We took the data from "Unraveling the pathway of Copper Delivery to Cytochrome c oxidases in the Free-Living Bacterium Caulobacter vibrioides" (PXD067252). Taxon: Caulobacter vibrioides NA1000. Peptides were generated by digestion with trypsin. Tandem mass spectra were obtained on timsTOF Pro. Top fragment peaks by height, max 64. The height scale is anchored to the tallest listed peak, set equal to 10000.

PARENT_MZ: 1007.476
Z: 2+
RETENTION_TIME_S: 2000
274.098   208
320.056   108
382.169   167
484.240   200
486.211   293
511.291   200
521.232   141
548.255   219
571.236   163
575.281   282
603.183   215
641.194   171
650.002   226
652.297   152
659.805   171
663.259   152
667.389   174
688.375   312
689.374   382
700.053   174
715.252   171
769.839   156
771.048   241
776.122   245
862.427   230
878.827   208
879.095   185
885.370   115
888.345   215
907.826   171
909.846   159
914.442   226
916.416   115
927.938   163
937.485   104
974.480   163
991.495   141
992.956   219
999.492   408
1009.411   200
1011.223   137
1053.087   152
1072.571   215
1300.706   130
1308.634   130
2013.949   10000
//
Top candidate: M[Oxidation]DGNHSGGLGLVGDIGGTNAR [0.90]
Modified residues: oxidation on M1
Molecular formula: C80H132N28O31S
Theoretical neutral mass: 2012.9334 Da
Cleavages seen: 5 of 20
Measured neutral mass: 2012.937 Da
Residues whose order the peaks leave open: M1-G7, G8-L9, L11-D14, G16-R21
Assignments: p at 2013.95; y(7) at 688.38; y(6) at 575.28; y(11) at 1072.57; b(6)-NH3 at 641.19; b(7) at 715.25; b(9) at 885.37